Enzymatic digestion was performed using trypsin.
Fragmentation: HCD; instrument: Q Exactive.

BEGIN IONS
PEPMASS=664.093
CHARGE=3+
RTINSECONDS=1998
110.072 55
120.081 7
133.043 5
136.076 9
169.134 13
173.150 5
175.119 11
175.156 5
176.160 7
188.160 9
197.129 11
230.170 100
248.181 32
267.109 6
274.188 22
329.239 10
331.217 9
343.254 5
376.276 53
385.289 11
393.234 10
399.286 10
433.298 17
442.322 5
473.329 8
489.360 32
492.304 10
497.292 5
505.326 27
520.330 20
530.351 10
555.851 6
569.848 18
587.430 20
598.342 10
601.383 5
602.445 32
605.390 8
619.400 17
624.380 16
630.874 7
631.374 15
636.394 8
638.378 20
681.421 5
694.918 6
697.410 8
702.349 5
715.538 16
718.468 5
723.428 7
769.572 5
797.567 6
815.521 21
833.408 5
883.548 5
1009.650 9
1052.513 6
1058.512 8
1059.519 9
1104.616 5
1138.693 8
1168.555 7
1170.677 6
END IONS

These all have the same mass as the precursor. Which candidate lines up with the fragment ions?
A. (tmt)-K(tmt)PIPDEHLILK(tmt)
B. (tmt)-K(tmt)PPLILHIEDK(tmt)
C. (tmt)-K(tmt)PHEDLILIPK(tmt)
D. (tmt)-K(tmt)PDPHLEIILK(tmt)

A, that is, (tmt)-K(tmt)PIPDEHLILK(tmt). Per candidate, the matched b and y ions number 12 for A, 2 for B, 3 for C and 7 for D.

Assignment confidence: 99%
Interpreted peaks: 376.276 -> y(1)+; 489.360 -> y(2)+; 602.445 -> y(3)+; 587.430 -> b(1)+; 797.567 -> b(3)+; 399.286 -> b(3)++; 1009.650 -> b(5)+; 505.326 -> b(5)++; 1138.693 -> b(6)+; 569.848 -> b(6)++; 638.378 -> b(7)++; 694.918 -> b(8)++; 769.572 -> a(3)+; 110.072 -> imm. H; 230.170 -> tag ion